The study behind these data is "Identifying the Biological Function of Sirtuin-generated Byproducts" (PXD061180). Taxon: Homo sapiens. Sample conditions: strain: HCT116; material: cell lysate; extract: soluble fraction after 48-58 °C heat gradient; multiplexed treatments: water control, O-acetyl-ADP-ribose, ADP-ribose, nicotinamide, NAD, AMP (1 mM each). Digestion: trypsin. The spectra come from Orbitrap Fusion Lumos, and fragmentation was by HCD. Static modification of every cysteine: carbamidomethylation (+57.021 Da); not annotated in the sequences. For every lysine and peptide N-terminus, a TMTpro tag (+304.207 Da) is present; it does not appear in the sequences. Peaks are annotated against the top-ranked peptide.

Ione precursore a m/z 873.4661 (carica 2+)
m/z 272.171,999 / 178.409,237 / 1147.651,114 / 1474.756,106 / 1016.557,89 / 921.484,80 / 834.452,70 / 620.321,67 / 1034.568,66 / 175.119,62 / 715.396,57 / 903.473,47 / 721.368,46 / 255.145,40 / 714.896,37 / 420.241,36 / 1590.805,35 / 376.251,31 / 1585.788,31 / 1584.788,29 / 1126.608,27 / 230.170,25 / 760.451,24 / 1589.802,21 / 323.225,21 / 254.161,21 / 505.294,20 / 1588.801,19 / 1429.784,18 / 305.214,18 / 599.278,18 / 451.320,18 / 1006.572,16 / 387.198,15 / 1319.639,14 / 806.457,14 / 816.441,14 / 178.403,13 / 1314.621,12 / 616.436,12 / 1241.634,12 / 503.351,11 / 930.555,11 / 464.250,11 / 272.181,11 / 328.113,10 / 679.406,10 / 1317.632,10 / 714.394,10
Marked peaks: y2 272.17 | b8 1147.65 | b11 1474.76 | b7-H2O 1016.56 | b6 921.48 | b5 834.45 | b3 620.32 | b7 1034.57 | y1 175.12 | b6-H2O 903.47 | b4 721.37 | y2-NH3 255.15 | b1 376.25 | y10 1126.61 | y2-H2O 254.16 | b2 505.29 | cleaved tag 305.21 | y5 599.28 | a7 1006.57 | y3 387.20 | a5 806.46 | b5-H2O 816.44 | y11 1241.63 | int(PDD) 328.11
Proposed peptide: AEDTISILPDDPR (prob. 99%)
Chemical formula: C69[13C]7H125N17[15N]2O27
Mass error: +0.5 ppm
Source protein: Protein Churchill (CHURC1, Q8WUH1)
Residues: 94-106
Species: Homo sapiens
Stretches of unproven order: P9-D10